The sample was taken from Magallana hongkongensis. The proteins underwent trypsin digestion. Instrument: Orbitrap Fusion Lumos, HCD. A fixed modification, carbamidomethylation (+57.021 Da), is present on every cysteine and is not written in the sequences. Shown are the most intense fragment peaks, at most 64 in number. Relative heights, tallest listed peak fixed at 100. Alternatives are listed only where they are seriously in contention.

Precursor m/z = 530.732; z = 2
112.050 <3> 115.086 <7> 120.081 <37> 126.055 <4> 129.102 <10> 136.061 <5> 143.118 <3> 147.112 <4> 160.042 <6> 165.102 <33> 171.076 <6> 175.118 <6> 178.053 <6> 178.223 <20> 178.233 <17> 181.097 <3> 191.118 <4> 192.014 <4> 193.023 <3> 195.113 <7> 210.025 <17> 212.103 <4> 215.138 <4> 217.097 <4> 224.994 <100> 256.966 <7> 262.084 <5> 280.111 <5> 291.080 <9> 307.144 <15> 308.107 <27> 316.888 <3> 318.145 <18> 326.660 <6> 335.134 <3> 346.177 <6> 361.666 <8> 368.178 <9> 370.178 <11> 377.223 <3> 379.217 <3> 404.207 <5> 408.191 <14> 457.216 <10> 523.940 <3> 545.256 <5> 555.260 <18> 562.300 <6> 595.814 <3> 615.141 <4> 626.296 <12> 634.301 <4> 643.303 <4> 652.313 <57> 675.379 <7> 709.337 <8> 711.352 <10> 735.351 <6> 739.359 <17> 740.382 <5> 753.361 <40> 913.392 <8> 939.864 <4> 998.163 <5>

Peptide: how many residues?
Length: 8 residues.

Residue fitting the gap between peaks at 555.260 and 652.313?
Here the gap is 97.053, a match for proline (P) with its residue mass of 97.053.

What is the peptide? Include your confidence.
FCTPFTCK
Reliability: confident, 99%

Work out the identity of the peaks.
F immonium = 120.081, y1-H2O = 129.102, y1 = 147.112, a2 = 280.111, y2 = 307.144, b2 = 308.107, y5-NH3++ = 318.145, y5++ = 326.660, TPF internal = 346.177, y6-H2O++ = 368.178, y3 = 408.191, y4 = 555.260, y5-H2O = 634.301, y5 = 652.313, y6-H2O = 735.351, y6 = 753.361, y7 = 913.392

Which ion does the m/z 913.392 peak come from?
The signal at m/z 913.392 is annotated y7: the last 7 residues (CTPFTCK), charge 1+.

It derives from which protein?
Clip domain-containing protein (A0A8W8L2E2, Magallana gigas), residues 121 to 128 (not unique: other genes encoding it, 1).